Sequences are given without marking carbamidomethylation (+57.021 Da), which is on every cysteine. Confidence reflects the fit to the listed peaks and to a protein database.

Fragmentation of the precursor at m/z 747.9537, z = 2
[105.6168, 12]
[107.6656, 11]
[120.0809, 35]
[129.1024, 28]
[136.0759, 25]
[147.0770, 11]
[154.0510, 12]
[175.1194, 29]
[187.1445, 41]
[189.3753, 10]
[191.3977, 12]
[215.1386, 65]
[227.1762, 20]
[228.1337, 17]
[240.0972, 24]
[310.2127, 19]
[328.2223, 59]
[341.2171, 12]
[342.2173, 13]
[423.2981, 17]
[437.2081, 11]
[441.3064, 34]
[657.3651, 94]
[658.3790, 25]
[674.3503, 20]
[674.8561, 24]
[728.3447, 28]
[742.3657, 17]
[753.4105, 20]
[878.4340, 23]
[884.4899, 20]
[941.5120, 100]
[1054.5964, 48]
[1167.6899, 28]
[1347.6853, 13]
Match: TIILLGNIPGEAKR
Confidence: near certain, 99%
Modifications: none
Elemental formula: C67H119N19O19
Calculated monoisotopic mass: 1493.8930 Da
Precursor error: -0.1 ppm
Bonds covered: 7 of 13
Order not fixed by the main ion series: T1-I2, N7-I8, P9-K13
Identified fragments: 175.1194 y(1) | 657.3651 y(6) | 884.4899 y(8) | 941.5120 y(9) | 1054.5964 y(10) | 1167.6899 y(11) | 215.1386 b(2) | 328.2223 b(3) | 441.3064 b(4) | 310.2127 b(3)-H2O | 423.2981 b(4)-H2O | 187.1445 a(2) | 227.1762 II internal | 228.1337 NI internal

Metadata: The sample under study is from Craspedostauros australis. Proteomic characterization of frustule associated components (FACs) from the fouling diatom Craspedostauros australis, to identify the polypeptide (caFAP1) that forms the cell wall coating. Anion-exchange purified FACs were analysed as gel bands, and the whole urea/DTT cell wall extract was analysed in gel pieces. The sample: material: frustule (cell wall) extract. Peptides were produced with trypsin as the protease. The experiment used Q Exactive HF as its mass spectrometer.